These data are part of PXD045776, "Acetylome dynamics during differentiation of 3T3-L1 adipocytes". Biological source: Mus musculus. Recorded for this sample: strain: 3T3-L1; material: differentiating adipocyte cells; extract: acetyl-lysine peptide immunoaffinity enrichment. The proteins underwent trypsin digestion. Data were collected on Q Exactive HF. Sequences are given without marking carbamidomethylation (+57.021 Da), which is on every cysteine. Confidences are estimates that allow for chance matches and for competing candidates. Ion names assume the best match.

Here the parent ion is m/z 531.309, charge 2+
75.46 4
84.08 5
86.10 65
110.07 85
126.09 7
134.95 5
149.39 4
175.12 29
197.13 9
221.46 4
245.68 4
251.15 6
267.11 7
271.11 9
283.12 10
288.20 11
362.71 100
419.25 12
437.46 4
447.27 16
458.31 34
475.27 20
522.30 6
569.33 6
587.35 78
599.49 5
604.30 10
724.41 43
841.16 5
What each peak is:
mz,ion
175.12,y_1 +R
288.20,y_2 +I
458.31,y_3 +K(ac)
587.35,y_4 +E
724.41,y_5 +H
362.71,y_5++
419.25,y_6++ +L
475.27,b_4
604.30,b_5 +E
197.13,a_2
447.27,a_4
522.30,precursor-H2O++
251.15,internal LH
267.11,internal HE
86.10,imm L/I
110.07,imm H
126.09,imm K(ac)-NH3
Proposed sequence: (pyro)-QLLHEK(ac)IR, 0.99
Calculated mass: 1060.6029 Da
Intensity explained: 89%
Backbone bonds with an ion: 6 of 7
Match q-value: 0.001
From protein: ATP-binding cassette sub-family E member 1 (Abce1, P61222)
Measured neutral mass: 1060.603 Da
Residues whose order the peaks leave open: Q1-L2